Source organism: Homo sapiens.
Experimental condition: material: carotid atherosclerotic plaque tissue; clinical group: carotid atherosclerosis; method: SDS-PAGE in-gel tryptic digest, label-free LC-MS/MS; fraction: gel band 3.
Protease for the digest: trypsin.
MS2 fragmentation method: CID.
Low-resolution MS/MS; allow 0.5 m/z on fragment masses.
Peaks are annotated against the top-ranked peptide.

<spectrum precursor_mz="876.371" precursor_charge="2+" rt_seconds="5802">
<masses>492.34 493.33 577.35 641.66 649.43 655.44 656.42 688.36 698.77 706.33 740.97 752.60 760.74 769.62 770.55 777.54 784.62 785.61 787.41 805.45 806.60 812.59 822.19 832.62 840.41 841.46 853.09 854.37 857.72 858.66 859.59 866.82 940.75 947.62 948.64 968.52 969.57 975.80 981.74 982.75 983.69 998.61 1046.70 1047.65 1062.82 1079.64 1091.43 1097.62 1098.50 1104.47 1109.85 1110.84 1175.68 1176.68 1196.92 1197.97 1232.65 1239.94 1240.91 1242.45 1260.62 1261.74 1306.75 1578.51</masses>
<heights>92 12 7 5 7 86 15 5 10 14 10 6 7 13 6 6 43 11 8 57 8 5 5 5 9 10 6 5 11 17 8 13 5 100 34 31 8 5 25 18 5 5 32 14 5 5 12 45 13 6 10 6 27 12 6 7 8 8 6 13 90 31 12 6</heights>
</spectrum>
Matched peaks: nothing assigned
Candidate: unassigned
Neutral mass: 1750.727 Da